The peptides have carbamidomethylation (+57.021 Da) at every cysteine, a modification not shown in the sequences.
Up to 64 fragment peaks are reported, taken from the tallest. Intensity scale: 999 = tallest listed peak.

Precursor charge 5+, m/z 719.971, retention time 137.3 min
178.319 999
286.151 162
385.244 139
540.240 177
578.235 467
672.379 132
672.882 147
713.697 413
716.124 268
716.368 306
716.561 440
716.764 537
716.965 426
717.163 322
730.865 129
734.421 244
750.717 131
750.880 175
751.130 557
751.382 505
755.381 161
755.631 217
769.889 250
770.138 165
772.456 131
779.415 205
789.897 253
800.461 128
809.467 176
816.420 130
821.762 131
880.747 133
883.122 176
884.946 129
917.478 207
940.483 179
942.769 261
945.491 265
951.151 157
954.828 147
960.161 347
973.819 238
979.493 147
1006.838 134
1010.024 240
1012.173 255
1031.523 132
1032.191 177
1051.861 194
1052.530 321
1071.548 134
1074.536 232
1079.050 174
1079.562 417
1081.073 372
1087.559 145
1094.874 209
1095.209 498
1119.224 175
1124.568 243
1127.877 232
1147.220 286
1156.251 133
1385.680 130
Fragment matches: z18^2 at 1010.024; z27^3 at 973.819; z31^3 at 1124.568; c7 at 779.415; c15^2 at 789.897; c29^3 at 1051.861; c30^3 at 1094.874; c32^3 at 1156.251; parent-H2O^5 at 716.368; parent-NH3^5 at 716.561; parent-NH3^5 iso1 at 716.764; parent-NH3^5 iso2 at 716.965; parent-NH3^5 iso3 at 717.163; c30^3 iso1 at 1095.209
Top hit: AHQPINTDGSINLEAWLDHAVSVDPALDREALK
Estimated probability: 60%
Other possibilities: none of these (prob. 40%)
Observed mass: 3594.819 Da

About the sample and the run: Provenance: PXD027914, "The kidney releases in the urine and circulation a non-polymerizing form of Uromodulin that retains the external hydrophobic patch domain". Sample details: organism: Homo sapiens; method: Orbitrap Fusion Lumos, trypsin digest, EThcD. The peptides come from proteins digested with trypsin. For these spectra the fragmentation method was EThcD.